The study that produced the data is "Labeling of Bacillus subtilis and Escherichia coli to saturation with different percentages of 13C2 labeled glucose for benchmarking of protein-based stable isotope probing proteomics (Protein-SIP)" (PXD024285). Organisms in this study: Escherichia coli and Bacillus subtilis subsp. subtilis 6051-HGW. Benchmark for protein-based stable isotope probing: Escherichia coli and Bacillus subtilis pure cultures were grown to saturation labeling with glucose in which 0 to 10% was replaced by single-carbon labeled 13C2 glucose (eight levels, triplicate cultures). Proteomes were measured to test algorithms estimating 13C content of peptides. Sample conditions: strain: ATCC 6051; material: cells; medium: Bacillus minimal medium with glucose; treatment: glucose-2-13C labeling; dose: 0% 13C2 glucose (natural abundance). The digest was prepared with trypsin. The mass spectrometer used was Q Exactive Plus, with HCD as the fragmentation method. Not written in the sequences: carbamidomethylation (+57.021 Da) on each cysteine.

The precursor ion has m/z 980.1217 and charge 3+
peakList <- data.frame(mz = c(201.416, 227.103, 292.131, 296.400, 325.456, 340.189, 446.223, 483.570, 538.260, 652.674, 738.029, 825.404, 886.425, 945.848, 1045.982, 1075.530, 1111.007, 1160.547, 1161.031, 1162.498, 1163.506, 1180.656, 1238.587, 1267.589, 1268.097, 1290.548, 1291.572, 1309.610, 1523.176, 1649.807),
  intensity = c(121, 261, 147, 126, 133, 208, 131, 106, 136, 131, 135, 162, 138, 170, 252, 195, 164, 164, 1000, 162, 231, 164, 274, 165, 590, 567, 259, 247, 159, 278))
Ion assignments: y8 1075.530 | y8++ 538.260 | y9 +Y 1238.587 | y10 +A 1309.610 | y19++ 1160.547 | y21++ +TL 1267.589 | b11 1162.498 | b12 +Q 1290.548 | b11 isotope 1163.506
Peptide: AGFETLTEAGYQPELAYFECLHELK with a sodium ion in place of a proton (+21.982 Da) (unlocalised), uncertain, 40%
Observed mass: 2937.343 Da